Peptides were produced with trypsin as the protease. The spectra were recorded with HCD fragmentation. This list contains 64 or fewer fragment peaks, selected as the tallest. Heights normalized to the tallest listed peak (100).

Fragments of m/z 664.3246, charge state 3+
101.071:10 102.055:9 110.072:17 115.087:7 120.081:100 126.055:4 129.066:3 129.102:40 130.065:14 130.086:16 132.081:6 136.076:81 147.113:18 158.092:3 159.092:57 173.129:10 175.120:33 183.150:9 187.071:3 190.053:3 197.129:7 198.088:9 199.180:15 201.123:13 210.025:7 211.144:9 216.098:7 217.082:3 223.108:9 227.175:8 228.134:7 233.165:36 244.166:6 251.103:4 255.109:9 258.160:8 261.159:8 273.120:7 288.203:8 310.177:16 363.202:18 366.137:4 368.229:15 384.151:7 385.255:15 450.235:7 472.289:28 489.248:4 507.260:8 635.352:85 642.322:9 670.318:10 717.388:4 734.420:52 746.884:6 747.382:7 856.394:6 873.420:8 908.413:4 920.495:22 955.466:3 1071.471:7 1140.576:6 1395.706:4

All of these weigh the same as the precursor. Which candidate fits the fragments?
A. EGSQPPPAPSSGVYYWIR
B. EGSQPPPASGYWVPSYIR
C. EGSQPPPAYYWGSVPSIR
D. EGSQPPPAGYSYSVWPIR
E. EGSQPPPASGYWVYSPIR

E. Number of matched b and y ions: 6 for A, 11 for B, 6 for C, 8 for D and 13 for E.

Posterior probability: 0.99
Marked peaks:
175.120	y_1
288.203	y_2
385.255	y_3
472.289	y_4
635.352	y_5
734.420	y_6
920.495	y_7
1140.576	y_9
1395.706	y_12
746.884	y_13^2+
187.071	b_2
908.413	b_10
1071.471	b_11
158.092	y_1-NH3
368.229	y_3-NH3
228.134	y_4-NH3^2+
717.388	y_6-NH3
384.151	b_4-H2O
102.055	a_1
183.150	internal PI-CO
198.088	internal SQ-H2O
211.144	internal PI
216.098	internal SQ
223.108	internal YS-CO
251.103	internal YS
255.109	internal GSQ-H2O
273.120	internal GSQ
363.202	internal PPPA
450.235	internal PPPAS
101.071	Imm-Q
136.076	Imm-Y
159.092	Imm-W
747.382	y_13^2+ 13C